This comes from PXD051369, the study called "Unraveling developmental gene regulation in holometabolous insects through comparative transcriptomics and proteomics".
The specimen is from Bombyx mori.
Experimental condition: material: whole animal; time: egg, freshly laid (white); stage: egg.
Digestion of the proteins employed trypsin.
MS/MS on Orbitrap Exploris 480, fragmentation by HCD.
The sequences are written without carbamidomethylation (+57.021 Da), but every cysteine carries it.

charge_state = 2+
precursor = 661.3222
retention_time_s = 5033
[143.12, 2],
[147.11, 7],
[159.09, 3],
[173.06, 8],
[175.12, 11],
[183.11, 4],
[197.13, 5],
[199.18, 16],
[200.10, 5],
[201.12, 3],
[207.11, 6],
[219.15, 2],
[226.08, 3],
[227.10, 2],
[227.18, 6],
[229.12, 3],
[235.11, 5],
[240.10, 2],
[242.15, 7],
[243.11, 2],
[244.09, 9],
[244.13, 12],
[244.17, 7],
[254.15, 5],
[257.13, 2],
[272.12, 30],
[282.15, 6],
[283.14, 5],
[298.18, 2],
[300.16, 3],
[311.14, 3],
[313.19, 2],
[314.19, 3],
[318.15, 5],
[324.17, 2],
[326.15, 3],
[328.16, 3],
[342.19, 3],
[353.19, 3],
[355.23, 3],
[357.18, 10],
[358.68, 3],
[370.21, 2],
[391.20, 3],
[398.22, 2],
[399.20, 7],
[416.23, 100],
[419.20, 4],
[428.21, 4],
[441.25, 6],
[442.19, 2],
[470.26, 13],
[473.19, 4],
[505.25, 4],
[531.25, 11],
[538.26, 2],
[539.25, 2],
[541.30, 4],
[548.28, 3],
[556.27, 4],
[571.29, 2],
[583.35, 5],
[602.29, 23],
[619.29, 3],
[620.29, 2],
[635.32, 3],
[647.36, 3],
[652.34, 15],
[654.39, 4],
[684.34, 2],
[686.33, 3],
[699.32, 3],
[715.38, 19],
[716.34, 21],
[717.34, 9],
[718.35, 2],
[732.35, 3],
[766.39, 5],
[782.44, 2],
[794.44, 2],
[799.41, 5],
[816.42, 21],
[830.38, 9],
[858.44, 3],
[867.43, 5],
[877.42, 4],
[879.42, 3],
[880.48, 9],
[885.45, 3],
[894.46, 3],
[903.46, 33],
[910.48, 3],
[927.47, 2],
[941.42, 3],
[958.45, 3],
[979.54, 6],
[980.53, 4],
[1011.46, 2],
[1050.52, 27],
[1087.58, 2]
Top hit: DGVFSTLADPSGR (99%)
Modified residues: none; Molecular formula: C56H88N16O21; Monoisotopic mass: 1320.6310 Da; Explained intensity: 47%; Backbone bonds with an ion: 9 of 12; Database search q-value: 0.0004; Protein: Strictosidine synthase conserved region domain-containing protein (A0A8R2APC6); Residues: 196-208; Organism: Bombyx mori
Fragment annotation: 173.06 -> b2; 175.12 -> y1; 207.11 -> internal FS-CO; 235.11 -> internal FS; 244.13 -> a3; 272.12 -> b3; 300.16 -> internal LAD; 398.22 -> y4-H2O; 399.20 -> y4-NH3; 416.23 -> y4; 419.20 -> b4; 531.25 -> y5; 602.29 -> y6; 715.38 -> y7; 816.42 -> y8; 885.45 -> y9-H2O; 903.46 -> y9; 1050.52 -> y10
Probable second peptide in the scan: ILQDIAQQLQNPNNM[+15.9949]PK (3+), giving 147.11 -> y1; 227.18 -> b2; 244.17 -> y2; 355.23 -> b3; 391.20 -> y3; 470.26 -> b4; 505.25 -> y4; 583.35 -> b5; 619.29 -> y5; 654.39 -> b6; 716.34 -> y6; 782.44 -> b7; 830.38 -> y7; 958.45 -> y8